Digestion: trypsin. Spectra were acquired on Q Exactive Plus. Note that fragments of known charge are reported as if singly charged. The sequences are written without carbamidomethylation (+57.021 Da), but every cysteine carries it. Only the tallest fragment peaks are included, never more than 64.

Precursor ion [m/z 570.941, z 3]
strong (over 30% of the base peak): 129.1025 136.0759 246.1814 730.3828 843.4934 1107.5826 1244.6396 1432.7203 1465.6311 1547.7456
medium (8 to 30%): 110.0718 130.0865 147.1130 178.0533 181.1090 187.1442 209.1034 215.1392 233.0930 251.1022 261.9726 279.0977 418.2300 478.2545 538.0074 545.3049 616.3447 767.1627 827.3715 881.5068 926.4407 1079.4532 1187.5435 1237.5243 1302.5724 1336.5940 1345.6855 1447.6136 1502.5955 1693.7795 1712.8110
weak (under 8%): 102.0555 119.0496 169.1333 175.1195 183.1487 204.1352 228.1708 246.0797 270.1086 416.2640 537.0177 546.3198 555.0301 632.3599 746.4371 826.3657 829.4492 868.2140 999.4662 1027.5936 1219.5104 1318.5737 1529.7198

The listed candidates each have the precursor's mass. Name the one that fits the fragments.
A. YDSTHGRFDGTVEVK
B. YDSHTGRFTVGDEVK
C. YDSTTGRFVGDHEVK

The answer is YDSTHGRFDGTVEVK, option A. Number of matched b and y ions: 13 for A, 9 for B and 9 for C.

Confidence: confident, 99%
Fragment matches: imm. E 102.06; imm. H 110.07; y1-H2O 129.10; y1-NH3 130.09; imm. Y 136.08; y1 147.11; y2-H2O 228.17; y2 246.18; a2 251.10; b2 279.10; y6 632.36; b9 1079.45; y10 1107.58; b11-H2O 1219.51; b11 1237.52; y11 1244.64; b12-H2O 1318.57; b12 1336.59; y12 1345.69; y13 1432.72; b13-H2O 1447.61; b13 1465.63; y14 1547.75